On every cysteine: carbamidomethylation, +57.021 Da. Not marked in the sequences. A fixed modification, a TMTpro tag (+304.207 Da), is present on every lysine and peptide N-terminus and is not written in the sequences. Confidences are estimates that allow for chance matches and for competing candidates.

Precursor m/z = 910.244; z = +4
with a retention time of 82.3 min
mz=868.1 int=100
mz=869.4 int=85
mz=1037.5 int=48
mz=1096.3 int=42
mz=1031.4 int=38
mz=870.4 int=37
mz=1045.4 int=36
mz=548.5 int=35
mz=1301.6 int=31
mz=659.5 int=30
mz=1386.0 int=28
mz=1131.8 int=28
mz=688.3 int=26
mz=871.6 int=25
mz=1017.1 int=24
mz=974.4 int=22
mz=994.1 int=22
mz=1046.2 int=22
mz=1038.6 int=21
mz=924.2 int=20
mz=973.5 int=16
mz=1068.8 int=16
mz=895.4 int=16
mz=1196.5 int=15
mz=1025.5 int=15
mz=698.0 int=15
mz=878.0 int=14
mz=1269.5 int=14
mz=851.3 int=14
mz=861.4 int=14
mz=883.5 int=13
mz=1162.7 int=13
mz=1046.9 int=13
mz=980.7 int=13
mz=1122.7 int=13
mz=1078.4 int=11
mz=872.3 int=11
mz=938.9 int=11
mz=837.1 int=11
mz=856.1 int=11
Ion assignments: y2 (548.5); y3 (980.7); y12 2+ (973.5); y13 2+ (1017.1); y14 2+ (1045.4); y15 2+ (1096.3); y16 2+ (1131.8); y17 2+ (1196.5); y19 2+ (1301.6); y19 3+ (868.1); y21 3+ (924.2); y23 3+ (994.1); b4 (659.5); b6 (869.4); b8 (1037.5); y16-H2O 2+ (1122.7); b6 M+1 (870.4); b8 M+1 (1038.6)
Rank 1: EGPAPIPAPLEATGSEPTEDAEGHKPK
Confidence: 99%
PTMs: only the fixed ones
Elemental formula: C142[13C]21H260N34[15N]6O52
Calculated mass: 3636.9457 Da
Share of listed intensity explained: 62%
Bonds covered: 11 of 26
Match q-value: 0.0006
Source protein: Na(+)/H(+) exchange regulatory cofactor NHE-RF3 (Pdzk1, Q9JIL4)
Taxon: Mus musculus
Observed mass: 3636.947 Da
Residues the ladder does not order: E1-A4, P5-I6, P7-A8, P9-L10, E16-H24, P26-K27

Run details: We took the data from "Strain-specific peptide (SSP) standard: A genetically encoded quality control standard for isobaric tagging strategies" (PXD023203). The material is from Mus musculus. A TMTpro 16-plex reference sample built from liver proteomes of eight genetically divergent mouse strains serves as a standard to measure reporter-ion interference, using peptides carrying strain-specific missense variants. The same mixed standard was injected in triplicate with three acquisition methods (high-resolution MS2, SPS-MS3, real-time-search MS3), each with and without FAIMS ion mobility. Protease for the digest: trypsin. Instrument and fragmentation method: Orbitrap Eclipse, CID. Low-resolution MS/MS; allow 0.5 m/z on fragment masses.